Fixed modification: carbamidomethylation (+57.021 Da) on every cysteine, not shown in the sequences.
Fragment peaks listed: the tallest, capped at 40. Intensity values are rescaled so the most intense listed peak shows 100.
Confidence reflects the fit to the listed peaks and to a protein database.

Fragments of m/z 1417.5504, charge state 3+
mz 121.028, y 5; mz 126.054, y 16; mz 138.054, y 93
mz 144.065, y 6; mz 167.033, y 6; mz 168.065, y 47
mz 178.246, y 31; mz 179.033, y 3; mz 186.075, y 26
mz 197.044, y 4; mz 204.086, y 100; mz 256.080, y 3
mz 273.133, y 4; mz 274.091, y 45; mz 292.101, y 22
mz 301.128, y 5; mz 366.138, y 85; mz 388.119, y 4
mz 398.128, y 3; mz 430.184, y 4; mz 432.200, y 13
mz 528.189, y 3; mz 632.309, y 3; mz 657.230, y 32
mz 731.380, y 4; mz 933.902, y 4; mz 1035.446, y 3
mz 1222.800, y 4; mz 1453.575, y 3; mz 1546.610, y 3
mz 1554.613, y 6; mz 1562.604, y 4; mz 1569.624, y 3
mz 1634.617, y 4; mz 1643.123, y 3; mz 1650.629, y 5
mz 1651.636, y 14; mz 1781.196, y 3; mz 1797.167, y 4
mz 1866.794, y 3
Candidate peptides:
1. HYTNSSQDVTVPCR with an N-glycan of about 2587 Da, composition not settled | probable
Neutral mass: 4249.629 Da
Labelled peaks: ox HexNAc fragment (138.054), ox HexNAc fragment (144.065), ox HexNAc-2H2O (168.065), ox HexNAc-H2O (186.075), ox HexNAc (204.086), a2 (273.133), ox NeuAc-H2O (274.091), ox NeuAc (292.101), b2 (301.128), ox HexHexNAc (366.138), y3 (432.200), ox Hex2HexNAc (528.189), y5 (632.309), ox HexHexNAcNeuAc (657.230), y6 (731.380), Y1²⁺ (933.902), Y2²⁺ (1035.446), Y1 (1866.794)

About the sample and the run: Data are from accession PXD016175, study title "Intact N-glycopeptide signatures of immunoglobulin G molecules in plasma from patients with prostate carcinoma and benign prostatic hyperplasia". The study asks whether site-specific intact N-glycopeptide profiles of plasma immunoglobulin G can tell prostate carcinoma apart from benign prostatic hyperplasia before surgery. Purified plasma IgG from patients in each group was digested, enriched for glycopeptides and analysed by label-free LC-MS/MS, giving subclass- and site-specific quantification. Recorded for this sample: organism: Homo sapiens; material: blood plasma, purified IgG; clinical group: benign prostatic hyperplasia; extract: HILIC N-glycopeptide enrichment. Cleavage enzyme: trypsin. Precursors were fragmented using HCD; instrument: Orbitrap Fusion Lumos.